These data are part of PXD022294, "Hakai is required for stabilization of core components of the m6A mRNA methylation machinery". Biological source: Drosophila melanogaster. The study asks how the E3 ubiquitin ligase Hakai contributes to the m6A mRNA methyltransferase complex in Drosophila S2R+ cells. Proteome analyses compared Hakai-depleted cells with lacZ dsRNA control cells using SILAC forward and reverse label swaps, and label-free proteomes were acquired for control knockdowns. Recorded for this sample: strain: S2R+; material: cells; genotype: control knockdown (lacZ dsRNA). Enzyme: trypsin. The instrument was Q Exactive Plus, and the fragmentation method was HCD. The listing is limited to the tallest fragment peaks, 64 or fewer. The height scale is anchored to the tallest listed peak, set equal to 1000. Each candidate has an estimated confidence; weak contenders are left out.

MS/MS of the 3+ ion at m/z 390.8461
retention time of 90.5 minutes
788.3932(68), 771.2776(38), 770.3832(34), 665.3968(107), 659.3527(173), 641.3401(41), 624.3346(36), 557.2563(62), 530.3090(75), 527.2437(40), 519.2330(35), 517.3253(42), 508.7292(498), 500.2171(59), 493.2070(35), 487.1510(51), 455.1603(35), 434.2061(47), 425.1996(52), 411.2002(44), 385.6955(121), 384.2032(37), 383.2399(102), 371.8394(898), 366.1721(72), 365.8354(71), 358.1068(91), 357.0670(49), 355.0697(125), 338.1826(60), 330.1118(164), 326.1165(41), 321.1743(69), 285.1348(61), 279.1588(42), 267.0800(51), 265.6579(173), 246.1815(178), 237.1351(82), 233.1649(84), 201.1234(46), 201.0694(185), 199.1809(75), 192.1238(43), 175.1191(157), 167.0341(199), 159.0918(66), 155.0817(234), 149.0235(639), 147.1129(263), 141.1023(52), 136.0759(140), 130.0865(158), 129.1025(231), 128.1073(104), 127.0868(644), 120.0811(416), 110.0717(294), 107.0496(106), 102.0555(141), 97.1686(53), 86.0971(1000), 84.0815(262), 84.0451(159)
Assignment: GPC(+125.05)EEFHVK
Estimated confidence: firm, 99%
Close rivals: n/a
Calculated mass: 1169.5175 Da; Mass error: -0.9 ppm; Intensity explained: 56%; Bonds covered: 8 of 8; Order taken from the database: none
Assignments:
788.3932(68) "y6", 771.2776(38) "unassigned", 770.3832(34) "y6-H2O", 665.3968(107) "unassigned", 659.3527(173) "y5", 641.3401(41) "y5-H2O", 624.3346(36) "unassigned", 557.2563(62) "y8²⁺", 530.3090(75) "y4", 527.2437(40) "unassigned", 519.2330(35) "unassigned", 517.3253(42) "unassigned", 508.7292(498) "y7²⁺", 500.2171(59) "y7-NH3²⁺", 493.2070(35) "unassigned", 487.1510(51) "int C(+125.05)EE", 455.1603(35) "int PC(+125.05)E", 434.2061(47) "unassigned", 425.1996(52) "unassigned", 411.2002(44) "unassigned", 385.6955(121) "y6-H2O²⁺", 384.2032(37) "int FHV", 383.2399(102) "y3", 371.8394(898) "y8³⁺", 366.1721(72) "unassigned", 365.8354(71) "unassigned", 358.1068(91) "unassigned", 357.0670(49) "unassigned", 355.0697(125) "unassigned", 338.1826(60) "unassigned", 330.1118(164) "unassigned", 326.1165(41) "unassigned", 321.1743(69) "y5-H2O²⁺", 285.1348(61) "unassigned", 279.1588(42) "unassigned", 267.0800(51) "unassigned", 265.6579(173) "y4²⁺", 246.1815(178) "y2", 237.1351(82) "unassigned", 233.1649(84) "unassigned", 201.1234(46) "unassigned", 201.0694(185) "unassigned", 199.1809(75) "unassigned", 192.1238(43) "y3²⁺", 175.1191(157) "unassigned", 167.0341(199) "unassigned", 159.0918(66) "unassigned", 155.0817(234) "b2", 149.0235(639) "unassigned", 147.1129(263) "y1", 141.1023(52) "unassigned", 136.0759(140) "unassigned", 130.0865(158) "y1-NH3", 129.1025(231) "y1-H2O", 128.1073(104) "unassigned", 127.0868(644) "a2", 120.0811(416) "imm F", 110.0717(294) "imm H", 107.0496(106) "unassigned", 102.0555(141) "imm E", 97.1686(53) "unassigned", 86.0971(1000) "unassigned", 84.0815(262) "imm K-NH3", 84.0451(159) "imm E-H2O"